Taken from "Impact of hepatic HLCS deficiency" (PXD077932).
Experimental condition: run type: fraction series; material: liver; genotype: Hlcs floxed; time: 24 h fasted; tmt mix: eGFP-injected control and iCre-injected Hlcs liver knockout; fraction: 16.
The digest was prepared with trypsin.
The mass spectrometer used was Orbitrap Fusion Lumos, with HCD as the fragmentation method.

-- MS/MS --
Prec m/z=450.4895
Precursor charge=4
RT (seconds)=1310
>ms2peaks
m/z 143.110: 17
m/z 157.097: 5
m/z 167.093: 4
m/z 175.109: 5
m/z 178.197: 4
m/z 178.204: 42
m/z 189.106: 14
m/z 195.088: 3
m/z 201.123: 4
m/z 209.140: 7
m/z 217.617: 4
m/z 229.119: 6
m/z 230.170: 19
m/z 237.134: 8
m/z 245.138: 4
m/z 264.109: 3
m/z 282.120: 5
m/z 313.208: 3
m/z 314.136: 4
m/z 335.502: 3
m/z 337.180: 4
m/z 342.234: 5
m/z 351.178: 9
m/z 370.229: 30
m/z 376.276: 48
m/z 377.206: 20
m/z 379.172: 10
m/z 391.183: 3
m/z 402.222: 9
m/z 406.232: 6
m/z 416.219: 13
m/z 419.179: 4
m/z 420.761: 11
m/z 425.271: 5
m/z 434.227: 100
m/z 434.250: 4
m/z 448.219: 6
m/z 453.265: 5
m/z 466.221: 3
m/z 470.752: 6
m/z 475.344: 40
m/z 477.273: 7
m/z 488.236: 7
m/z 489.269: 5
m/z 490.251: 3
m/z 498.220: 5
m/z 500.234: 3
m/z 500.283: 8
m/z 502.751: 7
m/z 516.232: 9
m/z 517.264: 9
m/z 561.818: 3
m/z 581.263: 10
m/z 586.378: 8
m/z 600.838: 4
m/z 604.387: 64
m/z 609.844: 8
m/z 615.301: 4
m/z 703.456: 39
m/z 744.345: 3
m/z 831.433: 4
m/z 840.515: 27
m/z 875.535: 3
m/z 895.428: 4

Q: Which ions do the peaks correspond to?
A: 376.276 = y1 +K[+229.1629], 475.344 = y2 +V, 604.387 = y3 +E, 703.456 = y4 +V, 840.515 = y5 +H, 420.761 = y5^2, 609.844 = y9^2, 377.206 = b1 +[+229.1629]-M[+15.9949], 434.227 = b2 +G, 581.263 = b3 +M[+15.9949], 586.378 = y3-H2O, 600.838 = y9-H2O^2, 370.229 = b2-CH4SO, 416.219 = b2-H2O, 517.264 = b3-CH4SO, 895.428 = b7-CH4SO, 406.232 = a2, 167.093 = int. GH-CO, 195.088 = int. GH, 201.123 = int. VE-CO, 209.140 = int. HV-CO, 229.119 = int. VE, 237.134 = int. HV, 264.109 = int. SGH-H2O, 282.120 = int. SGH, 379.172 = int. PSGH, 419.179 = int. SGHH, 516.232 = int. PSGHH, 615.301 = int. PSGHHV, 230.170 = intact tag

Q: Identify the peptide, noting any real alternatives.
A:
  [+229.1629]-M[+15.9949]GM[+15.9949]PSGHHVEVK[+229.1629] (99%)

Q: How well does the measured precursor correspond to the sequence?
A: The error is +1.0 ppm relative to the theoretical m/z of 450.4891.

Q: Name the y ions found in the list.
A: y1, y2, y3, y4, y5 and y9.

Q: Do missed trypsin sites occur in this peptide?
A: No.

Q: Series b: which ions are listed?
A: b1, b2 and b3.